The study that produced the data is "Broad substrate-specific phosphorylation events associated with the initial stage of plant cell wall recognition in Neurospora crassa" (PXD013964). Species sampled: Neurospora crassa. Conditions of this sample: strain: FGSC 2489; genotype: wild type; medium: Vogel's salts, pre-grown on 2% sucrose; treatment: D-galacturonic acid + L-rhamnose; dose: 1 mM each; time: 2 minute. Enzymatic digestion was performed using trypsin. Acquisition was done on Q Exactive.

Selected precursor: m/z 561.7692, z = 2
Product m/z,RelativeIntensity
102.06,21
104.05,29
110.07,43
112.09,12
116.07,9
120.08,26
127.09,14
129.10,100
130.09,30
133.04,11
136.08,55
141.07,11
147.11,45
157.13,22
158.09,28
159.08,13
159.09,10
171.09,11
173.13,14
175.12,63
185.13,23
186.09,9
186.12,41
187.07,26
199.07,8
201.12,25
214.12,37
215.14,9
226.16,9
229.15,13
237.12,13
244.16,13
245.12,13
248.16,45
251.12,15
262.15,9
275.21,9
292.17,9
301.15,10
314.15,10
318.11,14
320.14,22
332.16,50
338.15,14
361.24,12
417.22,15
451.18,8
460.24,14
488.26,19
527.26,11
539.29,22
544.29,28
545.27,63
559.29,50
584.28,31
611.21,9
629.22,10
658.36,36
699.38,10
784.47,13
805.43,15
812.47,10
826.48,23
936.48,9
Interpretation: GEMFVAAGANR 99%
PTMs: none | Formula: C47H75N15O15S | Intensity explained: 27% | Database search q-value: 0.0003
Annotated peaks: y(1) = 175.12; y(6) = 559.29; y(7) = 658.36; imm(M) = 104.05; y(1)-NH3 = 158.09; imm(F) = 120.08; b(2) = 187.07; imm(E) = 102.06; y(5) = 488.26; y(8) = 805.43; y(4) = 417.22; b(3) = 318.11; a(2) = 159.08; imm(R-NH3) = 112.09; internal AGAN = 314.15; y(9) = 936.48